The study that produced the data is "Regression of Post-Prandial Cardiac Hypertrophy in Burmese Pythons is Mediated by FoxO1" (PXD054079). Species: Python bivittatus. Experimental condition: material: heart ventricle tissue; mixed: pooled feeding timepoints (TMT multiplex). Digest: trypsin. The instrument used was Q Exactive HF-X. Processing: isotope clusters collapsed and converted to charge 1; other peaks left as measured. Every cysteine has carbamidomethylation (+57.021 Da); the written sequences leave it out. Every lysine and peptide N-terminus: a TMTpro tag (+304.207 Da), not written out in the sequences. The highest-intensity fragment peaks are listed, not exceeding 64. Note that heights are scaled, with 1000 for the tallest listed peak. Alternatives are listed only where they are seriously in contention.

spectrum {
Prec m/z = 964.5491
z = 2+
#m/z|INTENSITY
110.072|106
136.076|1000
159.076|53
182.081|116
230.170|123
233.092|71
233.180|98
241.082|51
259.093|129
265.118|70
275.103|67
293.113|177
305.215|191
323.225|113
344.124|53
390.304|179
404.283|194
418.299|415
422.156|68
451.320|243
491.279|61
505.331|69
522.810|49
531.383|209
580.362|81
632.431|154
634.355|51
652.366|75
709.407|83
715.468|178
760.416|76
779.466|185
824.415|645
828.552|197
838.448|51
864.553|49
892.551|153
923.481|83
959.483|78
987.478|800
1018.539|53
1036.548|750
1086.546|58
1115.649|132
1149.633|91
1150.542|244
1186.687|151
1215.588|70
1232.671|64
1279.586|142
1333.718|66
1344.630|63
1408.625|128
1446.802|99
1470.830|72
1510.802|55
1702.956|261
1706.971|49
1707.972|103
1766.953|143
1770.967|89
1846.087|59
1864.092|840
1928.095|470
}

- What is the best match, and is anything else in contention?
  ILTM[Oxidation]IPTEEEK
Match confidence: 99%

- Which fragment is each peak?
  451.320 [y1+], 580.362 [y2+], 709.407 [y3+], 838.448 [y4+], 1036.548 [y6+], 1149.633 [y7+], 1510.802 [y10+], 418.299 [b1+], 531.383 [b2+], 632.431 [b3+], 779.466 [b4+], 892.551 [b5+], 1018.539 [y6-H2O+], 1232.671 [y8-CH4SO+], 1333.718 [y9-CH4SO+], 1446.802 [y10-CH4SO+], 715.468 [b4-CH4SO+], 828.552 [b5-CH4SO+], 390.304 [a1+], 864.553 [a5+], 1928.095 [p+], 305.215 [cleaved tag]

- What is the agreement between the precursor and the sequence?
  From the calculated m/z, 964.5489, an error of +0.2 ppm follows.

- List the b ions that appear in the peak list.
  b1, b2, b3, b4 and b5.